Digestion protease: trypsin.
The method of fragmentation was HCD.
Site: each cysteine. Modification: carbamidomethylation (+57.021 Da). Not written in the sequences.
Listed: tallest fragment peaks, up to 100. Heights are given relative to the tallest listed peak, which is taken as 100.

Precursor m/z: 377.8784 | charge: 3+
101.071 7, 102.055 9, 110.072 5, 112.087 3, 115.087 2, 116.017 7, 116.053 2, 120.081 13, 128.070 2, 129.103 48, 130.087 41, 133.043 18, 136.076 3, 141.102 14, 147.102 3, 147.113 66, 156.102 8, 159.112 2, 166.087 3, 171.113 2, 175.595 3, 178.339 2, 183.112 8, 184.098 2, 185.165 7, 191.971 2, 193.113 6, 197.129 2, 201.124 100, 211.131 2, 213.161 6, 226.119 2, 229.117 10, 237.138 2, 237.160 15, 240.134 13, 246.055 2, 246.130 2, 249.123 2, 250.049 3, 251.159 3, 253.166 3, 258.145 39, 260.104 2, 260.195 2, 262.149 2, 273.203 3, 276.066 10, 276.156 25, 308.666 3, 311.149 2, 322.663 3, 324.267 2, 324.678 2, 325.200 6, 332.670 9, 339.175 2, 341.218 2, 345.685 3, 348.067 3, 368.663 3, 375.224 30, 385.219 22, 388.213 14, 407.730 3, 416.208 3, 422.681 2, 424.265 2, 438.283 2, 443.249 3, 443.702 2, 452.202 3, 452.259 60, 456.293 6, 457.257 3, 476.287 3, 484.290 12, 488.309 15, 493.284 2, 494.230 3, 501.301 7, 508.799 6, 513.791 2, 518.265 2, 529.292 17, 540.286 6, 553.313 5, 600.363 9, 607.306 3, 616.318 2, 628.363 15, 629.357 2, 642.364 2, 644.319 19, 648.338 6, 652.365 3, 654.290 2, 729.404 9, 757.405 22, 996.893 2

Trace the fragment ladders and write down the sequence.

The precursor ion (m/z 377.8784, charge 3+) has a neutral mass of 1130.613 Da.

Here is the y series, read from the C-terminus and starting from water plus a proton (19.018):
y1 147.113: +128.095 = K
y2 276.156: +129.043 = E
y3 375.224: +99.068 = V
y4 488.309: +113.085 = L/I
y5 648.338: +160.029 = C(+57.02)
Interval from the last y ion to the full peptide (MH+): 483.28 = a gap, not read here

The b ions, taken from the N-terminus, build up from a proton (1.007):
b2 229.117: +228.110 = a gap, perhaps D + L/I, or E + V, or M + P
b3 385.219: +156.102 = R
b4 484.290: +99.071 = V
b5 644.319: +160.029 = C(+57.02)
b6 757.405: +113.086 = L/I
From the last b ion to the whole peptide (MH+, less water): 356.21 = a gap, not read here

Reading, N- to C-terminus: {228.110}RVCLVEK (unresolved stretches are given as masses). L stands for leucine or isoleucine, which have the same mass.

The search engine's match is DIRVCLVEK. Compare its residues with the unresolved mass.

DI weighs 228.111, for the gap of 228.110.
Total: 1130.612 Da calculated, 1130.613 Da from the precursor.

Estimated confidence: high, 99%
Peak identities:
- 102.055: immonium E
- 112.087: immonium R-17
- 129.103: y_1-18
- 130.087: y_1-17
- 133.043: immonium C(cam)
- 147.113: y_1
- 185.165: LV-28 internal
- 193.113: b_3^2
- 201.124: a_2
- 213.161: LV internal
- 229.117: b_2
- 258.145: y_2-18
- 260.104: VC internal
- 276.156: y_2
- 322.663: b_5^2
- 324.678: y_5^2
- 375.224: y_3
- 385.219: b_3
- 416.208: RVC internal
- 443.249: y_7-18^2
- 452.259: y_7^2
- 456.293: a_4
- 484.290: b_4
- 488.309: y_4
- 508.799: y_8^2
- 529.292: IRVC internal
- 644.319: b_5
- 648.338: y_5
- 729.404: y_6-18
- 757.405: b_6